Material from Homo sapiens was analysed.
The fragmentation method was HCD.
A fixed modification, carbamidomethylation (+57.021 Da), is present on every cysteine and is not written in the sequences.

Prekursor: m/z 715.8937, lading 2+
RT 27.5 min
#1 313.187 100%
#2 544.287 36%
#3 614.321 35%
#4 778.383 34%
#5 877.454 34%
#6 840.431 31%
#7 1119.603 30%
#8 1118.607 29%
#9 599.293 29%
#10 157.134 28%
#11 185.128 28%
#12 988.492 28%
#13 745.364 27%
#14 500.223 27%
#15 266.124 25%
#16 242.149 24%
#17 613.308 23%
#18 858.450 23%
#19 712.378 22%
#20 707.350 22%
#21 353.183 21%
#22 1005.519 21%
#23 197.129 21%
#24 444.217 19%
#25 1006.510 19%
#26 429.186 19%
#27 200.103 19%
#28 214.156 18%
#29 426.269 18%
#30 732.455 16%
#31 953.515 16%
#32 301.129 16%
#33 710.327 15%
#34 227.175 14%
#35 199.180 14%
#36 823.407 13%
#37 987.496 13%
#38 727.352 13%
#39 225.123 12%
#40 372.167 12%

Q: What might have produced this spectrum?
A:
1) LAQLQVAYHQLF, probability 99%

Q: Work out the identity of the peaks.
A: 544.29 y4, 707.35 y5, 778.38 y6, 877.45 y7, 1005.52 y8, 1118.61 y9, 185.13 b2, 313.19 b3, 426.27 b4, 988.49 y8-NH3, 157.13 a2, 372.17 int. AYH, 429.19 int. YHQ, 500.22 int. AYHQ, 1119.60 y9 isotope

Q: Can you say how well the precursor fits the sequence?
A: Computed m/z 715.8932, giving +0.7 ppm error.

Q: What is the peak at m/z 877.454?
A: What appears at m/z 877.454 is y7, namely the last 7 residues (VAYHQLF), charge 1+.